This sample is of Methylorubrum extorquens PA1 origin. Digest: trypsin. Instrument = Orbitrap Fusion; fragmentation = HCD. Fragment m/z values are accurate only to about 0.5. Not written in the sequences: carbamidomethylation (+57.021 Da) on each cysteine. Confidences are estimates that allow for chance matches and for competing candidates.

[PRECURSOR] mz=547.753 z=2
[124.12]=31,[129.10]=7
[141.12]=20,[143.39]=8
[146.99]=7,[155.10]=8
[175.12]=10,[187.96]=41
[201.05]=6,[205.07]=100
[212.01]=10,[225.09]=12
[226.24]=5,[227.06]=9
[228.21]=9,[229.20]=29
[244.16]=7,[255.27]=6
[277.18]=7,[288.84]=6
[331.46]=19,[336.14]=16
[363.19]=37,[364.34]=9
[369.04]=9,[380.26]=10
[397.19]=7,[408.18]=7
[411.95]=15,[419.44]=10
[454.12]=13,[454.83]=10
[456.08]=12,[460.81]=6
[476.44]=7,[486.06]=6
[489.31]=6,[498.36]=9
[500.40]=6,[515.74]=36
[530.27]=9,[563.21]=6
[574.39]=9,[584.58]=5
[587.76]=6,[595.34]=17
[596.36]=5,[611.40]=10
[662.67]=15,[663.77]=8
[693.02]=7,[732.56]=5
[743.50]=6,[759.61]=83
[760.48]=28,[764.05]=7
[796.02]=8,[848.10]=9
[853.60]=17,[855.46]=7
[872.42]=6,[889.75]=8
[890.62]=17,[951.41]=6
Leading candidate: GM(+15.99)MPWISEK
P(correct): 99%
Competing matches: n/a
Modified residues: oxidation on M2 | Source protein: Ketol-acid reductoisomerase (NADP(+)) (ilvC, A9VZF3) | Location: 323-331 | Species: Methylorubrum extorquens
Assigned peaks: 129.10 y1-H2O; 205.07 b2; 336.14 b3; 363.19 y3; 364.34 y3 isotope; 380.26 y6 2+; 476.44 y4; 662.67 y5; 663.77 y5 isotope; 732.56 b6; 759.61 y6; 760.48 y6 isotope; 872.42 y7-H2O; 890.62 y7